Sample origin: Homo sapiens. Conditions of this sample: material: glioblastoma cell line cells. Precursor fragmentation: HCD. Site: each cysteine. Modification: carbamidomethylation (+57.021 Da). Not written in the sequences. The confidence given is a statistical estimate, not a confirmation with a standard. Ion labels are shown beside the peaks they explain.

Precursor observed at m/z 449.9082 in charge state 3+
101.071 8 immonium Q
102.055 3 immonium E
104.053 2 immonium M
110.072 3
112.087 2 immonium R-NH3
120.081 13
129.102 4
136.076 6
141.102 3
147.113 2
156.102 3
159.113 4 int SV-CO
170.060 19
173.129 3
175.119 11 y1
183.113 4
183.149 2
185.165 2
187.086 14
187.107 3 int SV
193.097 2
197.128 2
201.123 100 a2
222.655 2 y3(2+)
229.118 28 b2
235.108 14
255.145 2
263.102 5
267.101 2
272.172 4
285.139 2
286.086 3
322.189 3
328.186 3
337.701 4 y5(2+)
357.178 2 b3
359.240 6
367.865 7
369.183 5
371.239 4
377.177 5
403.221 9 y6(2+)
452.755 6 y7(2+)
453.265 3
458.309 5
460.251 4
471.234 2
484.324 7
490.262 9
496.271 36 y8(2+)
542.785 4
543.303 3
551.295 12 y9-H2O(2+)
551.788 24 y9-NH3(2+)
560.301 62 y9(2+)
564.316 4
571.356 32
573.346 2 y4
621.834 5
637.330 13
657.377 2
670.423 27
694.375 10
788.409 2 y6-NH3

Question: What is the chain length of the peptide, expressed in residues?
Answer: 11 residues long.

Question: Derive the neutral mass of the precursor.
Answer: Take the m/z, subtract 1.00728, multiply what remains by 3, and you get 1346.703 Da.

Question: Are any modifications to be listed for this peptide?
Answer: No, nothing to report.

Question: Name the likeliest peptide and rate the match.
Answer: DIQSVMTEIRR [very high, 99%]

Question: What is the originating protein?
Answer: Coatomer subunit beta (COPB1, P53618), residues 471 to 481.

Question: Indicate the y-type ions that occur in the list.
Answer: y1, y3, y4, y5, y6, y7, y8 and y9.